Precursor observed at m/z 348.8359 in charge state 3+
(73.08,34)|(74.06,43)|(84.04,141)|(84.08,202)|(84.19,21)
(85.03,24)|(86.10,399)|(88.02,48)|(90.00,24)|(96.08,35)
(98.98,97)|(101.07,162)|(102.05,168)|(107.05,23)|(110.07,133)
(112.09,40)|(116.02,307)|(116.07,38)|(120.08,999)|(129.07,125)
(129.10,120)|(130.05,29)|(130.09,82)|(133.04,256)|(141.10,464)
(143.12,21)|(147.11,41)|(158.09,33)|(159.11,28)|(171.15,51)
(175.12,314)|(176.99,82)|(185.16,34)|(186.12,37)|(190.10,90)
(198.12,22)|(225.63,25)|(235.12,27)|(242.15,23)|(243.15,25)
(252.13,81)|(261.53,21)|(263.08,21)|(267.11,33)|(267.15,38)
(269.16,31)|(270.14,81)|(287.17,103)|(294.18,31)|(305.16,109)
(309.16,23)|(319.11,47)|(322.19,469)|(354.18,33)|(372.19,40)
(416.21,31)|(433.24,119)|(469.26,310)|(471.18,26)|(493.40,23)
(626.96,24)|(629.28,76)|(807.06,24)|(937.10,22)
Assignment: [+57.0215]-KTEC[+57.0215]FFR, probability 60%; alternatively K[+57.0215]TEC[+57.0215]FFR, probability 20%
Localization is not certain.
Assigned peaks, assuming the first:
m/z 74.06: immonium T
m/z 84.04: immonium E-18
m/z 84.08: immonium K-17
m/z 102.05: immonium E
m/z 112.09: immonium R-17
m/z 120.08: immonium F
m/z 133.04: immonium C(cam)
m/z 158.09: y1-17
m/z 175.12: y1
m/z 186.12: b1
m/z 269.16: b2-18
m/z 270.14: b2-17
m/z 287.17: b2
m/z 305.16: y2-17
m/z 322.19: y2
m/z 416.21: b3
m/z 469.26: y3
m/z 629.28: y4

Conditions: Conditions of this sample: organism: Helicobacter pylori. The peptides result from digestion with trypsin.